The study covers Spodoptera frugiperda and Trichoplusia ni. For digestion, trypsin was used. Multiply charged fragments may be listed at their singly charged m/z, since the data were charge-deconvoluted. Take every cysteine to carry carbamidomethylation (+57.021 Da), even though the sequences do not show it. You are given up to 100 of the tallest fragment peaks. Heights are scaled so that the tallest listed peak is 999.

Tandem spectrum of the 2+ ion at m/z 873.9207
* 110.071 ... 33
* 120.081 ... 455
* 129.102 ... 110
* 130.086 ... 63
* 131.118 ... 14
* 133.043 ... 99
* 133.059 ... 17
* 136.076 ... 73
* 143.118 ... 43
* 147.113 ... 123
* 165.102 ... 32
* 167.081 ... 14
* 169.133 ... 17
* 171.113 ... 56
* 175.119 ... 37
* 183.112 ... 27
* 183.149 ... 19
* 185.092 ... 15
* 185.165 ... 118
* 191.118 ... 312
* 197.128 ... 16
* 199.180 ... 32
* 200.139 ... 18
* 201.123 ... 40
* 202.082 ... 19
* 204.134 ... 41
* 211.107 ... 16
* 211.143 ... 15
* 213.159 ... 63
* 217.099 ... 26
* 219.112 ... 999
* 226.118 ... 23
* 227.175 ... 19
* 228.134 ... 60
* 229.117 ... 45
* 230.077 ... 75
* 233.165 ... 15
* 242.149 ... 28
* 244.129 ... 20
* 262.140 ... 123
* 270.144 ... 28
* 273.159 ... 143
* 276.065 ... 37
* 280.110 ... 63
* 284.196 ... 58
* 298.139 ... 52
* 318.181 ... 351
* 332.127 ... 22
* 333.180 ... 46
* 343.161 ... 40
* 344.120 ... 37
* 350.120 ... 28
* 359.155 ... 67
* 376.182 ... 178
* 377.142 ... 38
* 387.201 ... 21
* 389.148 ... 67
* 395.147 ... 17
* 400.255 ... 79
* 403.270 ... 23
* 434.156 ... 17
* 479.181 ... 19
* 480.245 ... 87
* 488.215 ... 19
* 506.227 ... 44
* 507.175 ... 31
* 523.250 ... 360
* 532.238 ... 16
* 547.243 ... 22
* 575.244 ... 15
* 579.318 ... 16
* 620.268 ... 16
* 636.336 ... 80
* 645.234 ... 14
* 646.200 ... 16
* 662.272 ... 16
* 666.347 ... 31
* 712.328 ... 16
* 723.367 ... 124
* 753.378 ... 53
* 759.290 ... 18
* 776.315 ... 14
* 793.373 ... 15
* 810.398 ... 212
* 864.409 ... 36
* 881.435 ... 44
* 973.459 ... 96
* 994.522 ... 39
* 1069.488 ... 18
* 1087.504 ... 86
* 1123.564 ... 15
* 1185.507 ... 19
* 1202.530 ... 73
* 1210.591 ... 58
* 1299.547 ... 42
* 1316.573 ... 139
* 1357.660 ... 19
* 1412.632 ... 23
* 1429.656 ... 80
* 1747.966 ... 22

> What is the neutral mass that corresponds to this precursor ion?
It is 1745.827 Da, since (m/z − 1.00728) × 2 gives that value.

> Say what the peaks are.
immonium F	120.081
y1-H2O	129.102
y1-NH3	130.086
immonium Y	136.076
int AV-CO	143.118
y1	147.113
int AV	171.113
int SI-H2O	183.112
int VL-CO	185.165
a2	191.118
int LN-CO	200.139
int SI	201.123
int ND-CO	202.082
int VL	213.159
b2	219.112
int LN	228.134
int ND	230.077
y2-H2O	244.129
y2	262.140
int AVL	284.196
b3	318.181
int LND	343.161
int NDN	344.120
y3-NH3	359.155
y3	376.182
int FND	377.142
y4-NH3	506.227
y4	523.250
y5	636.336
y6	723.367
y7-NH3	793.373
y7	810.398
y8	973.459
y9-H2O	1069.488
y9	1087.504
y10-NH3	1185.507
y10	1202.530
y11-NH3	1299.547
y11	1316.573
y12-NH3	1412.632
y12	1429.656

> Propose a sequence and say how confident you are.
#1 FAVLNDNYSSIFNDK, probability 0.99

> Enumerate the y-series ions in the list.
y1, y2, y3, y4, y5, y6, y7, y8, y9, y10, y11 and y12.